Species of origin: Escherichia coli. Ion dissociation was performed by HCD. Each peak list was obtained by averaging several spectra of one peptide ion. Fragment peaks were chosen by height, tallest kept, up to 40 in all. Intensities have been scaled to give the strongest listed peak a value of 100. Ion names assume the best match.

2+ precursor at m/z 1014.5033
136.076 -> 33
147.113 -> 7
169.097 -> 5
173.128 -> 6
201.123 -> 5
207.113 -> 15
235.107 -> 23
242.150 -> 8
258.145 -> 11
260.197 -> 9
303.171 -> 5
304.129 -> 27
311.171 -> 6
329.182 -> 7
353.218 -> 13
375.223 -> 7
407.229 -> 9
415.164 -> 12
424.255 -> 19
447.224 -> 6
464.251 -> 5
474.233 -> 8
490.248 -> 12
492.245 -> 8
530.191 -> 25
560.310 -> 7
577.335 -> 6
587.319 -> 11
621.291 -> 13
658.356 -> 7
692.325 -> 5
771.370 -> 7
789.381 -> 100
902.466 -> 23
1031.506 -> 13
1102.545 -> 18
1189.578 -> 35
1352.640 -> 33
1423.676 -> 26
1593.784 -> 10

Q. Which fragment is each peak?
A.
* 147.113 = y1
* 260.197 = y2
* 375.223 = y3
* 490.248 = y4
* 621.291 = y5
* 692.325 = y6
* 789.381 = y7
* 902.466 = y8
* 1031.506 = y9
* 1102.545 = y10
* 1189.578 = y11
* 1352.640 = y12
* 1423.676 = y13
* 1593.784 = y15
* 235.107 = b2
* 492.245 = b5
* 771.370 = y7-H2O
* 304.129 = b3-H2O
* 474.233 = b5-H2O
* 587.319 = b6-H2O
* 658.356 = b7-H2O
* 207.113 = a2
* 464.251 = a5
* 169.097 = internal PA
* 173.128 = internal SL-CO
* 201.123 = internal SL
* 242.150 = internal GLA
* 258.145 = internal SLG
* 329.182 = internal ASLG
* 415.164 = internal PAMD
* 530.191 = internal PAMDD
* 136.076 = Imm-Y

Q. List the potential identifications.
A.
  YASLGLAYSAELPAMDDLK [99%]

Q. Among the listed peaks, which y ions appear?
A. y1, y2, y3, y4, y5, y6, y7, y8, y9, y10, y11, y12, y13 and y15.

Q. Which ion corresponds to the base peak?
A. It is y7 at m/z 789.381: the last 7 residues (PAMDDLK), charge 1+.

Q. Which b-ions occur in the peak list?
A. b2 and b5.

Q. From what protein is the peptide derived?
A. Universal stress protein F (uspF, P37903), residues 47 to 65.